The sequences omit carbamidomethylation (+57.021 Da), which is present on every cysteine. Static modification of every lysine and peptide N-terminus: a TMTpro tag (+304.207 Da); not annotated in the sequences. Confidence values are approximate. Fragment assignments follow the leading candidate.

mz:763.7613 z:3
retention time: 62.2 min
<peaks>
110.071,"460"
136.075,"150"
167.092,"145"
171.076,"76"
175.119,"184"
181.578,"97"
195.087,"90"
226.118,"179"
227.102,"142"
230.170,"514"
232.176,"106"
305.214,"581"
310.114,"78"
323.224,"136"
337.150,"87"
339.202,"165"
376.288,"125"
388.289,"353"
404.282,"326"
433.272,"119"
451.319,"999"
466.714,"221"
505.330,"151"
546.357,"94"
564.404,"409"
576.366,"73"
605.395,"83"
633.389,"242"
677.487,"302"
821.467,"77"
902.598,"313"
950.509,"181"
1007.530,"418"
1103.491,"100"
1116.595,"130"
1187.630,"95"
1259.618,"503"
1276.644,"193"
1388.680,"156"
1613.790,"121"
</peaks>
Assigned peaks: {"451.319": "y1", "564.404": "y2", "677.487": "y3", "902.598": "y5", "404.282": "b1", "505.330": "b2", "633.389": "b3", "821.467": "b5", "950.509": "b6", "1007.530": "b7", "1259.618": "b9", "376.288": "a1", "605.395": "a3", "167.092": "internal-GH-CO", "195.087": "internal-GH", "226.118": "internal-QP", "310.114": "internal-GHD", "339.202": "internal-PQL", "110.071": "H immonium", "305.214": "cleaved tag"}
Assignment: VTQSTEGHDQPQLIK
Conf.: very strong
Chemical formula: C87[13C]14H167N23[15N]4O32 | Monoisotopic mass: 2288.2622 Da | Precursor error: -0.0 ppm | Share of listed intensity explained: 65% | Bond coverage: 11 of 14 | Observed mass: 2288.262 Da | Order taken from the database: S4-T5, H8-D9, P11-Q12

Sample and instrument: The sample comes from Mus musculus. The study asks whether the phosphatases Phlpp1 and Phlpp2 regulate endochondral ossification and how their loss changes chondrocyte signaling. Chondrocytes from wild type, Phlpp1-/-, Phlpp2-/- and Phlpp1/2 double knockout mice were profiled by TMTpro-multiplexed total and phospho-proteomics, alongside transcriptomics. Experimental condition: material: chondrocytes; extract: total protein (unenriched); fraction: 02. The peptides result from digestion with trypsin. Acquisition instrument: Orbitrap Fusion Lumos.